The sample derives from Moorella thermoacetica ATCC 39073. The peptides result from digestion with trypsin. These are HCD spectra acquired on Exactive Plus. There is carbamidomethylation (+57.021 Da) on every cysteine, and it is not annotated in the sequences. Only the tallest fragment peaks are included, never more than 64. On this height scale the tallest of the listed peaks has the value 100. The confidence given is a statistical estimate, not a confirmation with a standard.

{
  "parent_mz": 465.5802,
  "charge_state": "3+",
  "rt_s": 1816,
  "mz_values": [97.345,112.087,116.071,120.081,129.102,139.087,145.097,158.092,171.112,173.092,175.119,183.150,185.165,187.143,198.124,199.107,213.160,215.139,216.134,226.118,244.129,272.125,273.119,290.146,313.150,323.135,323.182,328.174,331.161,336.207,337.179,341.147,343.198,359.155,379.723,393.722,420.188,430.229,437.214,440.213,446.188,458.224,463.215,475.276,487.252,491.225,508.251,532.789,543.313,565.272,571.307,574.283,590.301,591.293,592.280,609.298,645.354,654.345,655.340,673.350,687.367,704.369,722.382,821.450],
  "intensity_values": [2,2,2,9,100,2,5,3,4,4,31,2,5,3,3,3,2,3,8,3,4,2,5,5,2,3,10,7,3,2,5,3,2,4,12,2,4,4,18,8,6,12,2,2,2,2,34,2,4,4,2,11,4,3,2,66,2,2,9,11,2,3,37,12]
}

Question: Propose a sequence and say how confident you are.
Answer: SKDDKVITAFDR, firm

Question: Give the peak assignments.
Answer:
609.298 → y(5)
722.382 → y(6)
508.251 → y(4)
175.119 → y(1)
437.214 → y(3)
458.224 → int DDKV
821.450 → y(7)
574.283 → b(5)
673.350 → b(6)
655.340 → b(6)-18
120.081 → immonium F
216.134 → b(2)
328.174 → b(6)-18^2
446.188 → b(4)
290.146 → y(2)
337.179 → b(6)^2
185.165 → int VI-28
145.097 → int TA-28
273.119 → y(2)-17
359.155 → int KDD
590.301 → y(10)^2
420.188 → y(3)-17
244.129 → int KD
173.092 → int TA
198.124 → b(2)-18
331.161 → b(3)
591.293 → y(5)-18
187.143 → int IT-28
704.369 → y(6)-18
199.107 → b(2)-17
215.139 → int IT
158.092 → y(1)-17
645.354 → a(6)
393.722 → b(7)^2
475.276 → y(8)^2
313.150 → b(3)-18
343.198 → int DKV
112.087 → immonium R-17
532.789 → y(9)^2
487.252 → int KDDK
491.225 → y(4)-17
213.160 → int VI
654.345 → y(11)^2

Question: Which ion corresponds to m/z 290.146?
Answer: mz=290.146; ion=y(2); description=the last 2 residues (DR), charge 1+